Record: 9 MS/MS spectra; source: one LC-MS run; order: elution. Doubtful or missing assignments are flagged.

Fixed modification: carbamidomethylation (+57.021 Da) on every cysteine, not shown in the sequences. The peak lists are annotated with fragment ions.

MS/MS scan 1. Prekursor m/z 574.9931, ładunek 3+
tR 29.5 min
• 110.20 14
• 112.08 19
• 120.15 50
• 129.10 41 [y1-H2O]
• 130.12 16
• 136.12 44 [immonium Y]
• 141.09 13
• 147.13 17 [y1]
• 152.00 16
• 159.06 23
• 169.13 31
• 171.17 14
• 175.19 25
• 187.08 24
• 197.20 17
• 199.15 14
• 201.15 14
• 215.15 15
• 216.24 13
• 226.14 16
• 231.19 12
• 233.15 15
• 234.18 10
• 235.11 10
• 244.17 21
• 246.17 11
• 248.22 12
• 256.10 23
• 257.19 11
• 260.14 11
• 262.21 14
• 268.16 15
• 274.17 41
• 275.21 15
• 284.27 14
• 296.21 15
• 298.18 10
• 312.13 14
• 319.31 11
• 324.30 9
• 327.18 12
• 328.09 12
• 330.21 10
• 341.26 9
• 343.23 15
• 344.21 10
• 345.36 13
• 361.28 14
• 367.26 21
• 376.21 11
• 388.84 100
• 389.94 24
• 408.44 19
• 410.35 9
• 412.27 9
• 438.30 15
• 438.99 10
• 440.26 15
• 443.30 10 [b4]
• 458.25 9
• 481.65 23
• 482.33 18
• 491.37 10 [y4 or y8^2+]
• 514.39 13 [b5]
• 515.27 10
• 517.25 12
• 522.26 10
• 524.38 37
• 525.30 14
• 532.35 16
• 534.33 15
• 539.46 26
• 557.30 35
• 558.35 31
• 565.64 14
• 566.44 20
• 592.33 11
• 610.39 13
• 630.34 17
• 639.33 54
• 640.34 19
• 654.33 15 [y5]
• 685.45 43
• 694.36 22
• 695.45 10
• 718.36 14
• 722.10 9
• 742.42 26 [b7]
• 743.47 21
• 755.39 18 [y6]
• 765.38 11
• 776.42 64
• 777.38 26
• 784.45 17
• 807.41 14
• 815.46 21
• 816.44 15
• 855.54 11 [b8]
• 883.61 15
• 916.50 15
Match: KVSQALDILTYTN(deam)KK
Posterior probability: 95%
Molecular formula: C77H131N19O25 | Monoisotopic mass: 1721.9564 Da | From protein: Large ribosomal subunit protein uL22 (rplV, P61177) | Protein positions: 28-42 | Residues whose order the peaks leave open: K1-Q4, L6-D7, Y11-K14

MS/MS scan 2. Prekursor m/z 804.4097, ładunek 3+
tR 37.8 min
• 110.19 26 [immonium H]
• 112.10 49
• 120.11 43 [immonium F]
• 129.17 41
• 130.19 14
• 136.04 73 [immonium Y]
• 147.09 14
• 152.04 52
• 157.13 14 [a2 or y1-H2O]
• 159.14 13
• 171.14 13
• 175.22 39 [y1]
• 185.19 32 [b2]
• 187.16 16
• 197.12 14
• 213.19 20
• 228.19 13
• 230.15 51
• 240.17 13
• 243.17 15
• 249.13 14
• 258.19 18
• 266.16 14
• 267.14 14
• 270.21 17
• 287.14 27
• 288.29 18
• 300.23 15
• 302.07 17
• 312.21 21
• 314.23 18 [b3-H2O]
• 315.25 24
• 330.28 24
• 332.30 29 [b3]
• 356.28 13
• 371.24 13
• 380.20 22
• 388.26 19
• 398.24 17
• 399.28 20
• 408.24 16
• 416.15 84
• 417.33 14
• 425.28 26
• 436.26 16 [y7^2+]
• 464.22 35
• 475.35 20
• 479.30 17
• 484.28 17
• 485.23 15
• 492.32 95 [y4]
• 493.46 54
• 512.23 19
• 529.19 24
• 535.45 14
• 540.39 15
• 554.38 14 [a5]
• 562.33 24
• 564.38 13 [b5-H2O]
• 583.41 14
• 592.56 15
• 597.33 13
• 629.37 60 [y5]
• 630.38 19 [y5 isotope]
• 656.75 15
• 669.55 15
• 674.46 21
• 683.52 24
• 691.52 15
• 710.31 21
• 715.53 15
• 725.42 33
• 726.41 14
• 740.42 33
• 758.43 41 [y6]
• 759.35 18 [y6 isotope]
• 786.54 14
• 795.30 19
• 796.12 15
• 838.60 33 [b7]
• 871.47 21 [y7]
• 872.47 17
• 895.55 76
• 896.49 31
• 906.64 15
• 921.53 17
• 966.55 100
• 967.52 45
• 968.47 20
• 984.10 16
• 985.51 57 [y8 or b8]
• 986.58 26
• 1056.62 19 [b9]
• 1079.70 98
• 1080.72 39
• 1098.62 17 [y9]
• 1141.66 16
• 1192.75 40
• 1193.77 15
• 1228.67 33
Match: SPFIHQQFAQQLNIEHPYGR picked at isotope +1
Posterior probability: 98%
Molecular formula: C110H160N32O30 | Monoisotopic mass: 2409.1978 Da | From protein: Shikimate dehydrogenase (NADP(+)) (aroE, Q8X8F9) | Protein positions: 16-35 | Residues whose order the peaks leave open: S1-P2, I4-Q7, F8-A9, L12-N13, P17-G19

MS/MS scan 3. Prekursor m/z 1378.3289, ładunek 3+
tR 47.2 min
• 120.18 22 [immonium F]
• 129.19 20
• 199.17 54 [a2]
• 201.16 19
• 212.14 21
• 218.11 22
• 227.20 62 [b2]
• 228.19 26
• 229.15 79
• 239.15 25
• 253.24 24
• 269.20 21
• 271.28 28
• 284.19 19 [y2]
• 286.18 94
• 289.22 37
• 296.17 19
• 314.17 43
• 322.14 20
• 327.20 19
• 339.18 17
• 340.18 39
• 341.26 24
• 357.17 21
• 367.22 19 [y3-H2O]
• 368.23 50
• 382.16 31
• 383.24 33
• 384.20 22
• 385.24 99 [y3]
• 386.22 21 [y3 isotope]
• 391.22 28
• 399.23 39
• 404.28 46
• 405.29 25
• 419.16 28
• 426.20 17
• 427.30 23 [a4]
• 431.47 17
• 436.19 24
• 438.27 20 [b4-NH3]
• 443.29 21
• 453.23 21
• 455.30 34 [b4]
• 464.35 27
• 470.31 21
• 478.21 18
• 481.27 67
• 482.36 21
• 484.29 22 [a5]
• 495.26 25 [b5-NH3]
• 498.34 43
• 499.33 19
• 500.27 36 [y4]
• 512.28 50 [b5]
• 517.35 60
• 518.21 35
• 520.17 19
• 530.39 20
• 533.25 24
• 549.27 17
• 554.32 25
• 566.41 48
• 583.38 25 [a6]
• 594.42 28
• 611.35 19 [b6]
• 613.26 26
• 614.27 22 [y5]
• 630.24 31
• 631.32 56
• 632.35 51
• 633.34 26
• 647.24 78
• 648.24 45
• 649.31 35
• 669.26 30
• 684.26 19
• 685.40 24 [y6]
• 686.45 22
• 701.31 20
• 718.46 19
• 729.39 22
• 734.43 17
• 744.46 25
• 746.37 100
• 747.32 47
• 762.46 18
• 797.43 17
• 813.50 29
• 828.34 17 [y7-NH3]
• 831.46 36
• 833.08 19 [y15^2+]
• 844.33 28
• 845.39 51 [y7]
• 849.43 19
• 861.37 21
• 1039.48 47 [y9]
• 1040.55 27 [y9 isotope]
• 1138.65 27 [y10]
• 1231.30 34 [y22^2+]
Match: IINNGVPESSFTLSIVPNDQVDQPDSQVVGHCANDTHK picked at isotope +1
Posterior probability: 80%
Close rivals: IINNGVPESSFTLSIVPN(deam)DQVDQPDSQVVGHCANDTHK, probability 5%
The extra dalton could be deamidation or an isotope peak.
From protein: Uncharacterized protein YnfD (ynfD, P76172) | Protein positions: 37-74

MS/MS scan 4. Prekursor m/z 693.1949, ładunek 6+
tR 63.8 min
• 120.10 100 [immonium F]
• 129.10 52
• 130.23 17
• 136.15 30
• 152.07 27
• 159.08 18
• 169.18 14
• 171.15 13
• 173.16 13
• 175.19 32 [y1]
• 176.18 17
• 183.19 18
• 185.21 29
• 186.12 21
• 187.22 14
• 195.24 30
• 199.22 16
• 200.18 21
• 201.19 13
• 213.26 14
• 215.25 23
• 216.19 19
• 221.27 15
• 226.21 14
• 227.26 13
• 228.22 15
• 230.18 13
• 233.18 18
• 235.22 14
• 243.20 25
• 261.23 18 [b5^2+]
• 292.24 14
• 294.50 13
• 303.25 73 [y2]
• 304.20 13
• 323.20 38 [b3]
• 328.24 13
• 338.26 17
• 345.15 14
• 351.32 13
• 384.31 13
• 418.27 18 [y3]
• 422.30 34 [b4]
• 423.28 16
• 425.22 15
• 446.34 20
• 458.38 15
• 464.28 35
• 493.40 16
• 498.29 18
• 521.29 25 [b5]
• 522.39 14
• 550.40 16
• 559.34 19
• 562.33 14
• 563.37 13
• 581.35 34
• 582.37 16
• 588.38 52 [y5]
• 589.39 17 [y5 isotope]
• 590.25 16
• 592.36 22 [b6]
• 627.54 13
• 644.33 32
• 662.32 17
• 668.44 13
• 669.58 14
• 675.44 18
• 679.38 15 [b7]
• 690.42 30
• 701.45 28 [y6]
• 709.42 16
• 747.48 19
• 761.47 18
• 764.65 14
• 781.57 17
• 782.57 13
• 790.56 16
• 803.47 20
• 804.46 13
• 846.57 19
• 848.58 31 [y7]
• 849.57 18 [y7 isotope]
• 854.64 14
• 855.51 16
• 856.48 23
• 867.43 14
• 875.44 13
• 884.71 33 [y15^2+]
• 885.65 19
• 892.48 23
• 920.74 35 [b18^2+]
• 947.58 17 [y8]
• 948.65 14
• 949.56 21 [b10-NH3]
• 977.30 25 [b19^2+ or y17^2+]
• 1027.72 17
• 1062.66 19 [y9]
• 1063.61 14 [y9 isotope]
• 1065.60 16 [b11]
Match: GHQVVASSSLVPHNDPTLLFTNAGMNQFKDVFLGLDKR picked at isotope +1
Posterior probability: 80%
Close rivals: GHQVVASSSLVPHNDPTLLFTN(deam)AGMNQFKDVFLGLDKR, probability 5%; GHQVVASSSLVPHNDPTLLFTNAGMN(deam)QFKDVFLGLDKR, probability 5%; GHQVVASSSLVPHN(deam)DPTLLFTNAGMNQFKDVFLGLDKR, probability 5%
The extra dalton could be deamidation or an isotope peak.
From protein: Alanine--tRNA ligase (alaS, Q8X3W8) | Protein positions: 20-57

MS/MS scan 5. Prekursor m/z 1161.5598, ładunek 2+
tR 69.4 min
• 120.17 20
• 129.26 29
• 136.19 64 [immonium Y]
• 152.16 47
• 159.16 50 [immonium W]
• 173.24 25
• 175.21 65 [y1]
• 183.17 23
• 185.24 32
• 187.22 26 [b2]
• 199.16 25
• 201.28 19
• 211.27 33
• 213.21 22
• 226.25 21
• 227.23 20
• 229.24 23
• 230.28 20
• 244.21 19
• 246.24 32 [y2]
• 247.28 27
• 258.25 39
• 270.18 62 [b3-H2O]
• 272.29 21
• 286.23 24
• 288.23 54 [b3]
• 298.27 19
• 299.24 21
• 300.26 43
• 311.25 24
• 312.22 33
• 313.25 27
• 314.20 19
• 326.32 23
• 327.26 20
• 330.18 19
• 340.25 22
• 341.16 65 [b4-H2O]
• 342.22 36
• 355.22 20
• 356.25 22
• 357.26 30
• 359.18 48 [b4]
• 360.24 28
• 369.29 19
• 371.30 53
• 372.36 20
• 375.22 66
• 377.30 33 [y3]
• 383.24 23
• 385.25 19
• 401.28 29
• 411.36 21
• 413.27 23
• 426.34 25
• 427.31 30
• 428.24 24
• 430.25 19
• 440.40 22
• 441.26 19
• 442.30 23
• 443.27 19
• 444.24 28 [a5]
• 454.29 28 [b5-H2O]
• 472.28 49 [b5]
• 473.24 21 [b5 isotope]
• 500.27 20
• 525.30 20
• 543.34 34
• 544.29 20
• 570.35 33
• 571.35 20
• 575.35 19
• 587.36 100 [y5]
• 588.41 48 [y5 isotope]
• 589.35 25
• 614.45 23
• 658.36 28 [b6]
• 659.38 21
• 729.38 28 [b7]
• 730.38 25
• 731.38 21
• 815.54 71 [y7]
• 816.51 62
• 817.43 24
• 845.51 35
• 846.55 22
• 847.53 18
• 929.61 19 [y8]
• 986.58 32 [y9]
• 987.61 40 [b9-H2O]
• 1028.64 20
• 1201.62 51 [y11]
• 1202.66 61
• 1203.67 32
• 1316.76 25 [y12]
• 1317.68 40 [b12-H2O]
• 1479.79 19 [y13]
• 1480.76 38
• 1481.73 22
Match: ADTALWALYDSQGNPMPLMAR picked at isotope +1
Posterior probability: 90%
Close rivals: ADTALWALYDSQGN(deam)PMPLMAR, probability 5%
The extra dalton could be deamidation or an isotope peak.
Molecular formula: C102H157N27O31S2 | Monoisotopic mass: 2320.0980 Da | From protein: Uncharacterized protein YcbJ (ycbJ, P0AB04) | Protein positions: 26-46 | Residues whose order the peaks leave open: A1-D2, S11-Q12, P15-M16, P17-L18

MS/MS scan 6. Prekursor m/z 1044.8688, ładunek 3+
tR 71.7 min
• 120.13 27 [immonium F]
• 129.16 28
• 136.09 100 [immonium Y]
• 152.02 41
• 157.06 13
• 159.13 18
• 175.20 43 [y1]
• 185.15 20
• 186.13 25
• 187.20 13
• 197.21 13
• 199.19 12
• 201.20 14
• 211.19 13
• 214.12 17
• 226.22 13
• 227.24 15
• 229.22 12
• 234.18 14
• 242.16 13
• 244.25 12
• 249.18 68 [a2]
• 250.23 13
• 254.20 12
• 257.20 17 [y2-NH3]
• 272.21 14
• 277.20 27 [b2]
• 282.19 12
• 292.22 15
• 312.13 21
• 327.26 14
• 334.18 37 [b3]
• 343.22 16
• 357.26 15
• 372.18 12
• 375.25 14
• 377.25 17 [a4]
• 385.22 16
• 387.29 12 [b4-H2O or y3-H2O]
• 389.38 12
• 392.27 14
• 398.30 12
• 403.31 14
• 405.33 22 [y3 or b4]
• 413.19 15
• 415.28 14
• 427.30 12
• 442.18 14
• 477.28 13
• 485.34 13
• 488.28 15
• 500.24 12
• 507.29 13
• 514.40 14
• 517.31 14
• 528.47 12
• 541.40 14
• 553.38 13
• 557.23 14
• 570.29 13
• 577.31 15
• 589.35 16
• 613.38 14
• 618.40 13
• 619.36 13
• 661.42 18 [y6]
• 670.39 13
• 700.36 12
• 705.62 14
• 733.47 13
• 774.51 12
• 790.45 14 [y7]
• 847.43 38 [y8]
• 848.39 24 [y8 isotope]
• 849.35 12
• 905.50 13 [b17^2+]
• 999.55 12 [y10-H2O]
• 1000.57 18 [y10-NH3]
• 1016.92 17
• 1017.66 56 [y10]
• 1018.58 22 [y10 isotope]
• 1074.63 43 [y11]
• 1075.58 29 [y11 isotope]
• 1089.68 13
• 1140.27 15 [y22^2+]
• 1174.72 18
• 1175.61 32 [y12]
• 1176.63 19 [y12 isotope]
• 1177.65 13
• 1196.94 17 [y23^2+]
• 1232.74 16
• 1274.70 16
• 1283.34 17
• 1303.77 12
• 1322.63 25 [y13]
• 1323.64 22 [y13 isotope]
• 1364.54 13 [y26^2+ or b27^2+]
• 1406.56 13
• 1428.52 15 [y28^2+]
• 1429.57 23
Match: YIGAYTALMDGRLDAVVFTGGIGENAAMVR picked at isotope +1
Posterior probability: 98%
Molecular formula: C138H219N37O42S2 | Monoisotopic mass: 3130.5580 Da | From protein: Acetate kinase (ackA, P0A6A5) | Protein positions: 313-342 | Residues whose order the peaks leave open: Y1-I2, A4-A7, M9-V17, G21-I22, N25-V29

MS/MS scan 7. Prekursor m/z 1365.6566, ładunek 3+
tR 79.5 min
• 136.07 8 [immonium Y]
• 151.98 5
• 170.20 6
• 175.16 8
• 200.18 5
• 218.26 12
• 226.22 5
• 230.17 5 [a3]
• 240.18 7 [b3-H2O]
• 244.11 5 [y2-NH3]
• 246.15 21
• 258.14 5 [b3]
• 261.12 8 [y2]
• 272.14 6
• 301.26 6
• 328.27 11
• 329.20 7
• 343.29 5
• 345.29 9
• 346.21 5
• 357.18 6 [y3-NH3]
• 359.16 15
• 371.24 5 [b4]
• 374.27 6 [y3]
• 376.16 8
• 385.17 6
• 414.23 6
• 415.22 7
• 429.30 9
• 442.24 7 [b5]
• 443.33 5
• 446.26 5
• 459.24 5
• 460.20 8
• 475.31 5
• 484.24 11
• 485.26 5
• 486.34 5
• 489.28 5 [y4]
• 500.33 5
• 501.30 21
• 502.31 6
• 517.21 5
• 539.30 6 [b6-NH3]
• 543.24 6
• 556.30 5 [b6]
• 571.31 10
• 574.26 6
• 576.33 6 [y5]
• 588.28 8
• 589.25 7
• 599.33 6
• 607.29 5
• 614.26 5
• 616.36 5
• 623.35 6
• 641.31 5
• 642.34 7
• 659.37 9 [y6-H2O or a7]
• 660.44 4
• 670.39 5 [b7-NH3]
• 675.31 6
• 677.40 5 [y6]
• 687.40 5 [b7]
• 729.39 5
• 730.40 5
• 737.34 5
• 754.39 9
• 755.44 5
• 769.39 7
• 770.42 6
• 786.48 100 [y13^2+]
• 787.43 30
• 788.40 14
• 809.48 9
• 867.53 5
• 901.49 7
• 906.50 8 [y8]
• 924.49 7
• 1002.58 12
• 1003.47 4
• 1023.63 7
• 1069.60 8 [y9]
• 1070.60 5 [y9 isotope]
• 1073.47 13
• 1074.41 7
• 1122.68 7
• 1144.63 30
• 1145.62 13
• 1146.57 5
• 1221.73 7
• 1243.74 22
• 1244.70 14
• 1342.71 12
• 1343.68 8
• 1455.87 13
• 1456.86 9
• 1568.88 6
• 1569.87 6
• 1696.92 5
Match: GSIIANMLQEHDNPFTLYPYDTNYLIYTQTSDLNK picked at isotope +2
Posterior probability: 45%
Close rivals: GSIIANMLQEHDN(deam)PFTLYPYDTNYLIYTQTSDLNK picked at isotope +1, probability 35%; GSIIANMLQ(deam)EHDNPFTLYPYDTNYLIYTQTSDLNK picked at isotope +1, probability 5%; GSIIANMLQEHDNPFTLYPYDTN(deam)YLIYTQTSDLNK picked at isotope +1, probability 5%
The extra dalton could be deamidation or an isotope peak.
From protein: Phospholipase A1 (pldA, P0A922) | Protein positions: 36-70

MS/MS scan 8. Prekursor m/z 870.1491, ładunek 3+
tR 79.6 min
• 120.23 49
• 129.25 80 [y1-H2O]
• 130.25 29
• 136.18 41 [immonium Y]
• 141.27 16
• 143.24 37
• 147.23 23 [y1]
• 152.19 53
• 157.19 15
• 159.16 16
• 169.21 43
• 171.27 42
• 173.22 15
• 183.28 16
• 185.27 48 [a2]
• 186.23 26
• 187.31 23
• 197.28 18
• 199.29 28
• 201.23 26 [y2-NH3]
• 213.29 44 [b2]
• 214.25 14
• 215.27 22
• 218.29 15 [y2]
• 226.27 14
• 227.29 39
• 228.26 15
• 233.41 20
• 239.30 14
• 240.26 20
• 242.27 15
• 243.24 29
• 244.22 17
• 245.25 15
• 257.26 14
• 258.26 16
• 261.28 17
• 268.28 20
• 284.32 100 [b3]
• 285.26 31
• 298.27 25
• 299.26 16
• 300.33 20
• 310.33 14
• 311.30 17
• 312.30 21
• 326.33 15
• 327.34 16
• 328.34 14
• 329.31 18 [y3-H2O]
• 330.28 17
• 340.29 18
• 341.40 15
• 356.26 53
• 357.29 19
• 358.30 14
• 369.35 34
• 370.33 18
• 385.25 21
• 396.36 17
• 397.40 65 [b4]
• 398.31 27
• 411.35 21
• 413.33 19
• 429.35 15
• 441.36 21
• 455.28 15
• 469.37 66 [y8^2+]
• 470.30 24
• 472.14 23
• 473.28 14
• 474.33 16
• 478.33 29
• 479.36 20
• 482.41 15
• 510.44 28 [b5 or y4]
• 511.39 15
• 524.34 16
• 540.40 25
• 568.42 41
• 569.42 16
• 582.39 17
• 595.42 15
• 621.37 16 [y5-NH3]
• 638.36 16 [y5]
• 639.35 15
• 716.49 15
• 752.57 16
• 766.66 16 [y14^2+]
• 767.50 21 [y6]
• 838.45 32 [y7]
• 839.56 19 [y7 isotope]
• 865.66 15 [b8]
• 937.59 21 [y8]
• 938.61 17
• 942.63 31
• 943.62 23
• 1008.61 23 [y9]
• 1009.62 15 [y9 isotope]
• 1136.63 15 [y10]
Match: IVALIPEELVPAVQQAVAEQYEAK
Posterior probability: 99%
Molecular formula: C119H194N28O37 | Monoisotopic mass: 2607.4160 Da | From protein: Galactokinase (galK, P0A6T4) | Protein positions: 340-363 | Residues whose order the peaks leave open: I1-V2, I5-E8, L9-V10, P11-Q14, Q20-E22

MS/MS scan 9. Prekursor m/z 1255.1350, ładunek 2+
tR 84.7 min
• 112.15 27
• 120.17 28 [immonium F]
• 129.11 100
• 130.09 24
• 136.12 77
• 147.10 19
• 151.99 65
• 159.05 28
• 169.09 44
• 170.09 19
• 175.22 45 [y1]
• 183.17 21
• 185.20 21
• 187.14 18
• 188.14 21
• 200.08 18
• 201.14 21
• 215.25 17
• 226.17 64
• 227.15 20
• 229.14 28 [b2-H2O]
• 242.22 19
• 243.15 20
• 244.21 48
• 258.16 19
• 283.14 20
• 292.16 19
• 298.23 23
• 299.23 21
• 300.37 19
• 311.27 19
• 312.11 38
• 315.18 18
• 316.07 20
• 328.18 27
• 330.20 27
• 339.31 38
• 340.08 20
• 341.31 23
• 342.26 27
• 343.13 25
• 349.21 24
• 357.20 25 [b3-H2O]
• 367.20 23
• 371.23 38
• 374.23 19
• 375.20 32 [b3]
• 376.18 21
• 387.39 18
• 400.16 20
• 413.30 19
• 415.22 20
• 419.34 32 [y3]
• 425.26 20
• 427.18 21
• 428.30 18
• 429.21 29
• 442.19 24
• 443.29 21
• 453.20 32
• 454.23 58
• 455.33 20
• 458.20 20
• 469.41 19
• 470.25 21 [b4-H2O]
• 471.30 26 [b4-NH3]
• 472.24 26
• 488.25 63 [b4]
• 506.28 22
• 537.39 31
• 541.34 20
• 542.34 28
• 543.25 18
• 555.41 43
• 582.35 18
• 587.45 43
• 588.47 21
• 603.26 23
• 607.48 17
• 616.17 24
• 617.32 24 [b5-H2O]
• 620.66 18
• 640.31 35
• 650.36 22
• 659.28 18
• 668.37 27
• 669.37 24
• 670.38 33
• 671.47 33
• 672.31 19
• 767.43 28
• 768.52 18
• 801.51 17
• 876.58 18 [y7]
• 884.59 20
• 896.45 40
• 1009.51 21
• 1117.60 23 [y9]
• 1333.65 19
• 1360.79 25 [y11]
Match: MDKIFVDEAVNELQTIQDMLR picked at isotope +1
Posterior probability: 55%

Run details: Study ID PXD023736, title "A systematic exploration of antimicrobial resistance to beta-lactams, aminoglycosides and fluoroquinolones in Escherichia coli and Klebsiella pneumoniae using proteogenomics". Sample from Escherichia coli. Experimental condition: material: cell pellet; medium: Mueller-Hinton II broth; time: overnight culture. Protease: trypsin. Instrument = Orbitrap Fusion Lumos; fragmentation = HCD. Fragment tolerance: 0.5 m/z.